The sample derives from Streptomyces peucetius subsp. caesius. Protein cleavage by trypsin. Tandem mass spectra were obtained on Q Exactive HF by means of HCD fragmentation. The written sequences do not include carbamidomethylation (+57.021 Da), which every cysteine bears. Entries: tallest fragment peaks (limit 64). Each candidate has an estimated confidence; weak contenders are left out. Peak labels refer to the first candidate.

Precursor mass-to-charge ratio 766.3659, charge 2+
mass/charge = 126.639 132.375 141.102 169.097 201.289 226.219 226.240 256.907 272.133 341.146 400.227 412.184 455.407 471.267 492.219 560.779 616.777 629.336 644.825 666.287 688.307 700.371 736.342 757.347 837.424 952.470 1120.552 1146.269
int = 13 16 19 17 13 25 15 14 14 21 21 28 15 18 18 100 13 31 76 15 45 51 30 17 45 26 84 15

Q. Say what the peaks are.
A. internal PA-CO (141.102); internal PA (169.097); b4+ (341.146); y4+ (400.227); b5+ (412.184); y5+ (471.267); internal PADHA (492.219); y12++ (560.779); y7+ (629.336); y14++ (644.825); y8+ (700.371); y9+ (837.424); y10+ (952.470); y12+ (1120.552)

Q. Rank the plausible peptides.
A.
* GADPAPADHASAAPAGR: 99%

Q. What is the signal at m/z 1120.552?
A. The signal at m/z 1120.552 corresponds to y12+, namely the last 12 residues (PADHASAAPAGR), charge 1+.

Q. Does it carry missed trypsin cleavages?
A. No, none.

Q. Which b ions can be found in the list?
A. b4 and b5.